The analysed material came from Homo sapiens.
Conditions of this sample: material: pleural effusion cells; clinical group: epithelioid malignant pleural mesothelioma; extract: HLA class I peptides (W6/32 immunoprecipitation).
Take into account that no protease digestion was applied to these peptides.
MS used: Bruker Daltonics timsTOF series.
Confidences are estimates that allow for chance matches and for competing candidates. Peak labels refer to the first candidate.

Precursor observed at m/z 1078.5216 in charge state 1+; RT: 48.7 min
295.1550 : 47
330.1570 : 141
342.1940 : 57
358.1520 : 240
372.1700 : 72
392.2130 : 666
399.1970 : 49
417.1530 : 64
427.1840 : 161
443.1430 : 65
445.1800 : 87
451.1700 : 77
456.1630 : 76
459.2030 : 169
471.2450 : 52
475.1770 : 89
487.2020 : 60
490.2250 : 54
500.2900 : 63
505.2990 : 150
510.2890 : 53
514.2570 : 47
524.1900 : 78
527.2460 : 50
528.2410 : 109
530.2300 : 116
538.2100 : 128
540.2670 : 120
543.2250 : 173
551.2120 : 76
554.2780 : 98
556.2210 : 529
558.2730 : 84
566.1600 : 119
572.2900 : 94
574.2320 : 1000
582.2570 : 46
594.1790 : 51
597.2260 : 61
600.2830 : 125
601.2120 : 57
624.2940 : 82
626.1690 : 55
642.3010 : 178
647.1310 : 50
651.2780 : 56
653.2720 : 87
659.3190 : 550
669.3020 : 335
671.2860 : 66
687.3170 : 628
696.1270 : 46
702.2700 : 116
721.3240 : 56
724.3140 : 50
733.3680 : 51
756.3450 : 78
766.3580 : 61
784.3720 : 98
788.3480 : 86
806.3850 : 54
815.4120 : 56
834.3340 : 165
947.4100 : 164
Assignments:
295.1550  y2 +YL
392.2130  y3 +P
505.2990  y4 +L
330.1570  b3 +SEI
459.2030  b4 +E
574.2320  b5 +D
687.3170  b6 +L
784.3720  b7 +P
947.4100  b8 +Y
556.2210  b5-H2O
669.3020  b6-H2O
766.3580  b7-H2O
659.3190  a6
358.1520  int. IED
372.1700  int. EIE
471.2450  int. IEDL
487.2020  int. EIED
First choice: SEIEDLPYL, very strong
Molecular formula: C49H75N9O18; Calculated monoisotopic mass: 1077.5230 Da; Mass error: -8.1 ppm; Intensity explained: 56%; Bonds covered: 6 of 8; Order not shown by the fragments: S1-I3